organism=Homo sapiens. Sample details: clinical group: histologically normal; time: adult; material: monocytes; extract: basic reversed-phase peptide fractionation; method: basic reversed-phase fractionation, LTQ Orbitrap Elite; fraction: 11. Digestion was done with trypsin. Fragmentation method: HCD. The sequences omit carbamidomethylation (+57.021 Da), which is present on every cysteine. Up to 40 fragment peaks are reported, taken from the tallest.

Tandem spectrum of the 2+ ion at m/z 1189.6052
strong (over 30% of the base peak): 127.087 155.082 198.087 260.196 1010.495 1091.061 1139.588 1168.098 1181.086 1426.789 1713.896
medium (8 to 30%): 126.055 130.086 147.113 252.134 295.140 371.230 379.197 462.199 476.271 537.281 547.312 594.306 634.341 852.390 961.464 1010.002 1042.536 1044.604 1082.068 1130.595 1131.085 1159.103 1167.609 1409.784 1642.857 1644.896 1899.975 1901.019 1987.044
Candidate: (+43.01)-GPPPSWASEPERPSILSASELK
Assignment confidence: 0.99
PTMs: carbamylation on the N-terminus; Chemical formula: C105H164N28O35; Calculated mass: 2377.1914 Da; Precursor error: +1.9 ppm; Intensity explained: 59%; Backbone bonds with an ion: 12 of 21; Protein's organism: Homo sapiens; Observed mass: 2377.196 Da; Stretches of unproven order: P4-S5, S8-E9, P10-L16, S19-E20
What each peak is: {"y1": 147.113, "y2": 260.196, "y4": 476.271, "y5": 547.312, "y6": 634.341, "y13": 1426.789, "y15": 1642.857, "y16": 1713.896, "y17": 1899.975, "y19²⁺": 1042.536, "y20²⁺": 1091.061, "y21²⁺": 1139.588, "b2": 198.087, "b3": 295.140, "y1-NH3": 130.086, "y3-H2O": 371.230, "y21-NH3²⁺": 1131.085, "parent-NH3²⁺": 1181.086, "internal PPPS": 379.197}